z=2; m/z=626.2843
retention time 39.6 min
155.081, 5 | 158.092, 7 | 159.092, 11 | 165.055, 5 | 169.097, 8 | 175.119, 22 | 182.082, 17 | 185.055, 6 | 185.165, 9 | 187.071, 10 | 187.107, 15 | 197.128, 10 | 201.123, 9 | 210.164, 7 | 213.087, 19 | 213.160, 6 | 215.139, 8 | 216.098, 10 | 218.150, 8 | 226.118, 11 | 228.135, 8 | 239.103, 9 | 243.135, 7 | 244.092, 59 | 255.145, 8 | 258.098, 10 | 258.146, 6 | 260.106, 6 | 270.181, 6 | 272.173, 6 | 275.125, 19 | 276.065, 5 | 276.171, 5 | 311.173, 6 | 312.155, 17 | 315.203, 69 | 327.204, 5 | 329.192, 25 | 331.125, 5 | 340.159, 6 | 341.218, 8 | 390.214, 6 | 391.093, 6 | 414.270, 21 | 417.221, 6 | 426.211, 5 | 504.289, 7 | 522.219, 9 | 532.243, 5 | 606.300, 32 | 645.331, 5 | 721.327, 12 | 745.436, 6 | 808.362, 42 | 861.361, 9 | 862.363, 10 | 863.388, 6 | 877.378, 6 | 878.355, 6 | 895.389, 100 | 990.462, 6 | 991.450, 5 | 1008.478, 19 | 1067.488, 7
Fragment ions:
y1 +R 175.119
y2 +P 272.173
y3 +G 329.192
y5 +YN 606.300
y6 +D 721.327
y7 +S 808.362
y8 +S 895.389
y9 +L 1008.478
b3 +GGE 244.092
y1-NH3 158.092
y2-NH3 255.145
y4-NH3 426.211
y8-H2O 877.378
y8-NH3 878.355
y9-H2O 990.462
y9-NH3 991.450
a3 216.098
internal-GP 155.081
internal-GE 187.071
internal-LS 201.123
internal-EL-CO 215.139
internal-EL 243.135
Rank 1: GGELSSDYNGPR [confident, 99%]
Modifications: none
Molecular formula: C51H78N16O21
Theoretical neutral mass: 1250.5527 Da
Error: +1.0 ppm
Cleavages seen: 8 of 11
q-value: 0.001
Residues the ladder does not order: G1-E3, Y8-N9

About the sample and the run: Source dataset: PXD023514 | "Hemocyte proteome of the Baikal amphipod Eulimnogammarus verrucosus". Descriptive proteome of circulating hemocytes from the Lake Baikal endemic amphipod Eulimnogammarus verrucosus, to catalogue hemocyte proteins including immune-related ones. Two protein extracts were prepared, one with and one without SDS to improve membrane protein recovery, each measured in three technical replicates. Sample conditions: organism: Eulimnogammarus verrucosus; material: hemocytes. Digestion was done with trypsin. Spectra were acquired on Q Exactive.